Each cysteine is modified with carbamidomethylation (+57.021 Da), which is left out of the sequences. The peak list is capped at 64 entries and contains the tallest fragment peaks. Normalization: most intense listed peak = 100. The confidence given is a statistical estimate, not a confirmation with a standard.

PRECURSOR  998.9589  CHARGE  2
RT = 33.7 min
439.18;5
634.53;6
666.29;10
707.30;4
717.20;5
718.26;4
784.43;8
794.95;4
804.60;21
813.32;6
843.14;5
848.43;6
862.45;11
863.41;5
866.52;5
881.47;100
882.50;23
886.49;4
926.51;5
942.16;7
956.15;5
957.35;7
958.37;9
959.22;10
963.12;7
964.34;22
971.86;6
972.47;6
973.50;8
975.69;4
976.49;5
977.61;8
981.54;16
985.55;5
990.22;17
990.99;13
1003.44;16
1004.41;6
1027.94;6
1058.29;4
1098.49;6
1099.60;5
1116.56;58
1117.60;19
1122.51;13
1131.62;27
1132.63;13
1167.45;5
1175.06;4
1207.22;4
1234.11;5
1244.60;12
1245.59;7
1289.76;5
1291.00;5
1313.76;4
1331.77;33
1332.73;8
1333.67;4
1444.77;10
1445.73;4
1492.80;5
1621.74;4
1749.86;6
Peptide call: NCDYISLHIPFMEETK (confidence 0.99)
Formula: C88H133N21O28S2 | Calculated monoisotopic mass: 1995.9070 Da | Error: -1.9 ppm | Intensity explained: 61% | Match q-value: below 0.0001 | Neutral mass: 1995.903 Da | Order taken from the database: C2-D3, F11-E14, T15-K16
Fragment annotation:
439.18;5 <?>
634.53;6 <?>
666.29;10 <b5>
707.30;4 <?>
717.20;5 <?>
718.26;4 <?>
784.43;8 <y6>
794.95;4 <?>
804.60;21 <y13^2>
813.32;6 <?>
843.14;5 <?>
848.43;6 <b7-H2O>
862.45;11 <?>
863.41;5 <?>
866.52;5 <?>
881.47;100 <y7>
882.50;23 <y7 isotope>
886.49;4 <?>
926.51;5 <?>
942.16;7 <y15^2>
956.15;5 <?>
957.35;7 <?>
958.37;9 <?>
959.22;10 <?>
963.12;7 <?>
964.34;22 <?>
971.86;6 <?>
972.47;6 <?>
973.50;8 <?>
975.69;4 <?>
976.49;5 <y8-H2O>
977.61;8 <?>
981.54;16 <?>
985.55;5 <b8-H2O>
990.22;17 <precursor-H2O^2>
990.99;13 <?>
1003.44;16 <b8>
1004.41;6 <b8 isotope>
1027.94;6 <?>
1058.29;4 <?>
1098.49;6 <b9-H2O>
1099.60;5 <?>
1116.56;58 <b9>
1117.60;19 <b9 isotope>
1122.51;13 <?>
1131.62;27 <y9>
1132.63;13 <y9 isotope>
1167.45;5 <?>
1175.06;4 <?>
1207.22;4 <?>
1234.11;5 <?>
1244.60;12 <y10>
1245.59;7 <y10 isotope>
1289.76;5 <?>
1291.00;5 <?>
1313.76;4 <y11-H2O>
1331.77;33 <y11>
1332.73;8 <?>
1333.67;4 <?>
1444.77;10 <y12>
1445.73;4 <y12 isotope>
1492.80;5 <?>
1621.74;4 <?>
1749.86;6 <b14>

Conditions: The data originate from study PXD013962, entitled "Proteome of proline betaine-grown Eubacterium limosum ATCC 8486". Sample from Eubacterium limosum. Conditions of this sample: strain: ATCC 8486; material: cells; medium: defined medium with 50 mM proline betaine; treatment: growth substrate proline betaine. Proteins were cut into peptides with trypsin. The experiment used Orbitrap Fusion as its mass spectrometer. Fragments were measured at unit resolution, so match them within 0.5 m/z.